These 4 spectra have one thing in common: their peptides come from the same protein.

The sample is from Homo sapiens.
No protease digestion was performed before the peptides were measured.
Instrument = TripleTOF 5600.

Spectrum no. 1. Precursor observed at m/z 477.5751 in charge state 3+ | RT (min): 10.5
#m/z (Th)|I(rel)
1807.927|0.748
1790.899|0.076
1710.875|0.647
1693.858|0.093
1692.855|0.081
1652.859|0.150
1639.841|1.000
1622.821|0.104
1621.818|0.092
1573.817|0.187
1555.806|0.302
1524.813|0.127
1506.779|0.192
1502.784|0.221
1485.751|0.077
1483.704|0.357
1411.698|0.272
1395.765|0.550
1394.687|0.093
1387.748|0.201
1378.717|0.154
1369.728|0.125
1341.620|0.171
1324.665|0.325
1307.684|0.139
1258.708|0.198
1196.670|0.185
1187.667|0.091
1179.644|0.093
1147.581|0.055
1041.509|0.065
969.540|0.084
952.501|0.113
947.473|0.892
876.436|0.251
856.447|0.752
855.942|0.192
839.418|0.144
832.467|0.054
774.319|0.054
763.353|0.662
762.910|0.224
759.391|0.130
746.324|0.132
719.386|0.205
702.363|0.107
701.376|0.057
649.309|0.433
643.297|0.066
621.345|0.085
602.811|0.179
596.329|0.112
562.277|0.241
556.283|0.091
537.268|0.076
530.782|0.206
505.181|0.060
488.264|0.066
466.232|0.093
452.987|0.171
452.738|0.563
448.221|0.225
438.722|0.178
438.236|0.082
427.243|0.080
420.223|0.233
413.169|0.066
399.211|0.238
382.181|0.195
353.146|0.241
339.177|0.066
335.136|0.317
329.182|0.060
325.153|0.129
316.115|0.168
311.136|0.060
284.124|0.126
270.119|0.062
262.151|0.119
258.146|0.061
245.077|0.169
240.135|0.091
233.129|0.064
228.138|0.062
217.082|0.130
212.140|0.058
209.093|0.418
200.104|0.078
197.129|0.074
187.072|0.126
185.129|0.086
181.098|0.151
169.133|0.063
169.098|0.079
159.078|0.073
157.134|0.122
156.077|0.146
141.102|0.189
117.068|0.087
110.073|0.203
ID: EPGSIALNSYHSR
P(correct): 99%
Alternative assignments: -
Interpreted peaks: imm H (110.073) | b2-H2O (209.093) | internal GSI-H2O (240.135) | internal GSI (258.146) | y2 (262.151) | b3 (284.124) | y5 2+ (325.153) | internal GSIA (329.182) | b4-H2O (353.146) | y6 2+ (382.181) | y3 (399.211) | y7 2+ (438.722) | b5-H2O (466.232) | y9 2+ (530.782) | b6-H2O (537.268) | y4 (562.277) | y11 2+ (602.811) | y5 (649.309) | y6-NH3 (746.324) | y6 (763.353) | y7 (876.436) | y8 (947.473) | y10 (1147.581)
Further peaks fit a co-eluting peptide: VPADEAQARIPYARVNH (4+, m/z 477.51): y1 (156.077) | b2 (197.129) | y2 (270.119) | y5 (596.329) | y6 (759.391) | y7 (856.447) | y10 (1196.670) | y12 (1395.765) | y13 (1524.813) | y14 (1639.841) | y15 (1710.875) | y16 (1807.927)

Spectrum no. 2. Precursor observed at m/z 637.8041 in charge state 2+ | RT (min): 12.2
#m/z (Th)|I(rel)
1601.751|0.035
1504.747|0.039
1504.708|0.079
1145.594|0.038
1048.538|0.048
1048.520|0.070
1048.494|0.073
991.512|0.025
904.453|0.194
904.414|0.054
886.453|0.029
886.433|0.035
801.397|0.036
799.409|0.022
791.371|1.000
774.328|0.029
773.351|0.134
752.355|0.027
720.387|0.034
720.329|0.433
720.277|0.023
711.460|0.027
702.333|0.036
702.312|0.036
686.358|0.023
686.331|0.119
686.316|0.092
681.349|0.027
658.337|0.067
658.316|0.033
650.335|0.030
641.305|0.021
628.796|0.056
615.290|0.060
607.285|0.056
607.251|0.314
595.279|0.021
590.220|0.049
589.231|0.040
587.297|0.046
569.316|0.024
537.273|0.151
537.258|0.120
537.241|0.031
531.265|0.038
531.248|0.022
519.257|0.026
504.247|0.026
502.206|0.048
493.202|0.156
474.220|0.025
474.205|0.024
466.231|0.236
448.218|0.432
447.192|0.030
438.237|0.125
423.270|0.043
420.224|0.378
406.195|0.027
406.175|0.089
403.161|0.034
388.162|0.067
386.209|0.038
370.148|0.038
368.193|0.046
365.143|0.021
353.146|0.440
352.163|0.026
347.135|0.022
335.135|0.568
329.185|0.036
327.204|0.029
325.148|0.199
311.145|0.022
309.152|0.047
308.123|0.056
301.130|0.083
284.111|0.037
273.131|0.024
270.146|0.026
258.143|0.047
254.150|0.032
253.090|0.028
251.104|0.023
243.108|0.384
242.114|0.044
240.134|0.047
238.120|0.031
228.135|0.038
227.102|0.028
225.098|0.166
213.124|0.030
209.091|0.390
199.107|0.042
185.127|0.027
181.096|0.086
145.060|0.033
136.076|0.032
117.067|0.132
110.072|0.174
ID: EPGSIALNSYHS
P(correct): 99%
Alternative assignments: -
Interpreted peaks: imm H (110.072) | internal GS-CO (117.067) | imm Y (136.076) | internal GS (145.060) | internal IA (185.127) | a2 (199.107) | b2-H2O (209.091) | y2-H2O (225.098) | b2 (227.102) | internal LN (228.135) | internal GSI-H2O (240.134) | internal PGS (242.114) | y2 (243.108) | internal SY (251.104) | internal GSI (258.143) | internal YH (301.130) | internal NSY-H2O (347.135) | b4-H2O (353.146) | internal NSY (365.143) | y3-H2O (388.162) | y3 (406.175) | b5-H2O (466.231) | y4 (493.202) | internal NSYH (502.206) | b6-H2O (537.273) | y5-H2O (589.231) | y5-NH3 (590.220) | y5 (607.251) | precursor-H2O 2+ (628.796) | y6-H2O (702.312) | y6 (720.329) | y7-H2O (773.351) | y7-NH3 (774.328) | y7 (791.371) | y8-H2O (886.433) | y8 (904.453) | y10 (1048.494)

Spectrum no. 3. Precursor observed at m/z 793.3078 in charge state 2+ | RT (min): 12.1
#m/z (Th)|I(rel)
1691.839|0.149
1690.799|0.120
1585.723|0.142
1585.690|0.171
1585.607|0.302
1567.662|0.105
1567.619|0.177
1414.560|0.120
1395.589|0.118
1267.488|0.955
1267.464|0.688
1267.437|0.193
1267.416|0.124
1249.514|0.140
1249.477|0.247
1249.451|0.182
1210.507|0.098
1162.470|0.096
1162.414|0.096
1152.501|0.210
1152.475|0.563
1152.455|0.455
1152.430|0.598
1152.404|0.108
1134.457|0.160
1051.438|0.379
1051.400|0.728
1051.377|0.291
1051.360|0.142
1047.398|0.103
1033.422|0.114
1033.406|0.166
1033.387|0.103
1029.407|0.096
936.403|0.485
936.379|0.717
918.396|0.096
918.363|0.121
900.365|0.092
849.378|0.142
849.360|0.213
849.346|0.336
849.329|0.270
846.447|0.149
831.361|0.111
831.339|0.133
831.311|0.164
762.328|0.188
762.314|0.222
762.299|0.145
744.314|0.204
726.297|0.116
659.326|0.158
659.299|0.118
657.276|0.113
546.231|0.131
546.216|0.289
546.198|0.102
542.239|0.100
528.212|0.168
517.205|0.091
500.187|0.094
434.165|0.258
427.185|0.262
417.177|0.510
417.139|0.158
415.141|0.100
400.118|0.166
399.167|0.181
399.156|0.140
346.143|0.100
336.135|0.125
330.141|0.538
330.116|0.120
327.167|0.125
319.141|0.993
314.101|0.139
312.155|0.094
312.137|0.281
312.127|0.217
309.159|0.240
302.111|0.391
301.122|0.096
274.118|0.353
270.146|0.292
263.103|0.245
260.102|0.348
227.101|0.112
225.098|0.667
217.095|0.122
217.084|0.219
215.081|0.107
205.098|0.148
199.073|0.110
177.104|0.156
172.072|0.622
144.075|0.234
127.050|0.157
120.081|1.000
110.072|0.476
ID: NGFDTDSSCLESHSS
P(correct): 99%
Alternative assignments: -
Interpreted peaks: imm H (110.072) | imm F (120.081) | a2 (144.075) | b2 (172.072) | internal GF-CO (177.104) | internal DT-H2O (199.073) | internal GF (205.098) | internal DT (217.084) | internal SH (225.098) | internal FD (263.103) | b3-NH3 (302.111) | y3-H2O (312.127) | b3 (319.141) | y3 (330.141) | internal CLE (346.143) | y4-H2O (399.167) | b4-NH3 (417.139) | y4 (417.177) | b4 (434.165) | b5-H2O (517.205) | y5-H2O (528.212) | y5 (546.216) | y6 (659.299) | y7 (762.314) | y8-H2O (831.339) | y8 (849.346) | y9-H2O (918.363) | y9 (936.379) | y10-H2O (1033.387) | y10 (1051.400) | y11-H2O (1134.457) | b11-NH3 (1152.404) | y11 (1152.455) | y12-H2O (1249.451) | y12 (1267.464) | y13 (1414.560) | precursor (1585.607)

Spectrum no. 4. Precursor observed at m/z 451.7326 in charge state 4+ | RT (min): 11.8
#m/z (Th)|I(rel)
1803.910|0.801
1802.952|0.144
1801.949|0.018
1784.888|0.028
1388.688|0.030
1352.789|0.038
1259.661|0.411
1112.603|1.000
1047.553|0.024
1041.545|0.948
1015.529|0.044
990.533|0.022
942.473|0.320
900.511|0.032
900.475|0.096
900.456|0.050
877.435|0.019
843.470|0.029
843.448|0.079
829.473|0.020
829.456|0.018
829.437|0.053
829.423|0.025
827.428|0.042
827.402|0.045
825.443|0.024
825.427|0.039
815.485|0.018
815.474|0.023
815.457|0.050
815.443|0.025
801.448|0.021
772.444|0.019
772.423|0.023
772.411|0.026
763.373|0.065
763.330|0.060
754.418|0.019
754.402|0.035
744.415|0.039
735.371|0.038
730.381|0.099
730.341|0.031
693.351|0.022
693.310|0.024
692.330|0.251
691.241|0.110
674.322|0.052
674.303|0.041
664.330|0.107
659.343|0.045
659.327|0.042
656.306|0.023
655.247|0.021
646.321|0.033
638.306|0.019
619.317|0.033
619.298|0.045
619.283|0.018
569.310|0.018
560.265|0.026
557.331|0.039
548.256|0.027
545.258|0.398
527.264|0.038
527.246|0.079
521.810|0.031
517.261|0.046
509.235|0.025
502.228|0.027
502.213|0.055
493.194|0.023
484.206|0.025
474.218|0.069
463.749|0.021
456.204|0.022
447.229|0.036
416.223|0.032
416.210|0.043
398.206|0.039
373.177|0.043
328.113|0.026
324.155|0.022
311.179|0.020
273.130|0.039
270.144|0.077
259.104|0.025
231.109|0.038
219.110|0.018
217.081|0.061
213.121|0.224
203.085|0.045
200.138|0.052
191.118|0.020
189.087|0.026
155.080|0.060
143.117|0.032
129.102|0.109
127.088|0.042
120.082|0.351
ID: AKSEEFAVCRDGKIGPP
P(correct): 99%
Alternative assignments: -
Interpreted peaks: imm F (120.082) | internal GP (155.080) | internal SE-CO (189.087) | internal FA-CO (191.118) | b2 (200.138) | internal VC (203.085) | y2 (213.121) | internal SE (217.081) | internal FA (219.110) | y3 (270.144) | b5 2+ (273.130) | b7-H2O 2+ (373.177) | b4-H2O (398.206) | b4 (416.210) | precursor-H2O 4+ (447.229) | b9-H2O 2+ (474.218) | internal SEEF (493.194) | a5 (517.261) | b5-H2O (527.246) | b5 (545.258) | a6 (664.330) | b6-H2O (674.322) | b6 (692.330) | b7 (763.373) | y9 (942.473) | y10 (1041.545) | y11 (1112.603) | y12 (1259.661) | y13 (1388.688)

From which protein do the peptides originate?
Interferon gamma receptor 1 (IFNGR1, P15260).

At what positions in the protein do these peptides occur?
AKSEEFAVCRDGKIGPP (114-130), EPGSIALNSYHS (388-399), EPGSIALNSYHSR (388-400), NGFDTDSSCLESHSS (410-424).

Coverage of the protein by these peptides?
The peptides cover 45 of the 489 residues, i.e. 9%.